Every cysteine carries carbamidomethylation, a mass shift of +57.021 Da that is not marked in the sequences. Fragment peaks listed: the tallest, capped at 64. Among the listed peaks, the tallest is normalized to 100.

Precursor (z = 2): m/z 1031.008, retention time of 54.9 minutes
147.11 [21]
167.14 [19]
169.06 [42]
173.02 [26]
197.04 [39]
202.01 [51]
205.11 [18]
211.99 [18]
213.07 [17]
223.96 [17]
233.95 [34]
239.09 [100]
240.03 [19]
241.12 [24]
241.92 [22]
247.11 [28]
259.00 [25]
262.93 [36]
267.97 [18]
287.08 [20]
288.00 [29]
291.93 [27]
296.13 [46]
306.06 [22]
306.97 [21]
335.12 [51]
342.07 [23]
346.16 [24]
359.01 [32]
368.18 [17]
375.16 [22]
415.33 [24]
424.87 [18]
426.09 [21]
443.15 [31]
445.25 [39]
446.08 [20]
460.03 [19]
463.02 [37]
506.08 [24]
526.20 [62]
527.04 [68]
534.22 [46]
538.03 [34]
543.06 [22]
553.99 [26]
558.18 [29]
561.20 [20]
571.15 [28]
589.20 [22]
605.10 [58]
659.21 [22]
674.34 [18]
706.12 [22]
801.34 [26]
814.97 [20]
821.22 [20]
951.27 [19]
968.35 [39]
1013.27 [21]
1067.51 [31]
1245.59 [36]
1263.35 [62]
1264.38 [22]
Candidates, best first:
#1 NSGM[+15.9949]TYKPVVFDTAAQTSK, 0.99
Mods: oxidation on M4 | Elemental formula: C89H141N23O31S | Residues whose order the peaks leave open: N1-S2, M4-K7, P8-V9
Ions assigned:
- y1, 147.11
- b2, 202.01
- y2, 233.95
- b3-H2O, 241.12
- b3, 259.00
- y3, 335.12
- y4, 463.02
- y5, 534.22
- y6, 605.10
- y7, 706.12
- y8, 821.22
- y9-NH3, 951.27
- y9, 968.35
- y10, 1067.51
- y12, 1263.35
- y12 isotope, 1264.38

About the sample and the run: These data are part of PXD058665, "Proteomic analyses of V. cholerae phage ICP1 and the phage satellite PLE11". Species in the dataset: Vibrio cholerae O1 biovar El Tor str. N16961 and Vibrio phage ICP1_2006_E. Experimental condition: strain: ICP1_2006_Dha_E deltaCRISPR deltacas2-3; material: purified ICP1 virions; genotype: PLE-negative host; treatment: infection with ICP1_2006_Dha_E deltaCRISPR deltacas2-3 at MOI 2.5. Protease for the digest: trypsin. Fragment spectra were generated by HCD and measured on Orbitrap Fusion Lumos. Fragment masses are of low resolution, good to about 0.5 m/z.